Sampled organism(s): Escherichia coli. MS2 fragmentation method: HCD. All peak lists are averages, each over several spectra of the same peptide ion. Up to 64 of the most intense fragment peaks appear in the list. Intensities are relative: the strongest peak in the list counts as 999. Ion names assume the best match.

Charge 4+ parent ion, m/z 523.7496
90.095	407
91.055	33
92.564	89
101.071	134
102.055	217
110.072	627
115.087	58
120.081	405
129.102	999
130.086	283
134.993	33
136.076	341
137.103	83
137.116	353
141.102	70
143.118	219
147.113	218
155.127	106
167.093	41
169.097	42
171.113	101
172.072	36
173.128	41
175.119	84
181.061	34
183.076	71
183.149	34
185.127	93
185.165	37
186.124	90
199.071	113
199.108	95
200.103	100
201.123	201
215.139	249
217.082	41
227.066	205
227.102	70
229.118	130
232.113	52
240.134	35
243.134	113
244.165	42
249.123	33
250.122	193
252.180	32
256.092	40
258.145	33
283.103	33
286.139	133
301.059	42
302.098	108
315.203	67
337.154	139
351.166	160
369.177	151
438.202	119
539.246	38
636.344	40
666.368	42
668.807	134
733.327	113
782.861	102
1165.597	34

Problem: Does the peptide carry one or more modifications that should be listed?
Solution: No, none.

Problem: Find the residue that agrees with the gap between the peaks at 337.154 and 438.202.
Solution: Peak-to-peak difference 101.048; matches threonine (T), residue mass 101.048.

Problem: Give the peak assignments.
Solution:
y1+: 147.113
y2+: 250.122
y3+: 337.154
y4+: 438.202
y5+: 539.246
y11++: 668.807
y12++: 733.327
y13++: 782.861
b2+: 243.134
y1-H2O+: 129.102
y1-NH3+: 130.086
y2-H2O+: 232.113
a2+: 215.139
int. DGI: 286.139
int. EDG: 302.098
Imm-E: 102.055
Imm-H: 110.072
Imm-F: 120.081

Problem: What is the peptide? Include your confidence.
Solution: {"IEDGIVEFHRNNETTSCK": 0.99}

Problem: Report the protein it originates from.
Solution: Metal-binding protein ZinT (zinT, P76344), residues 110 to 127.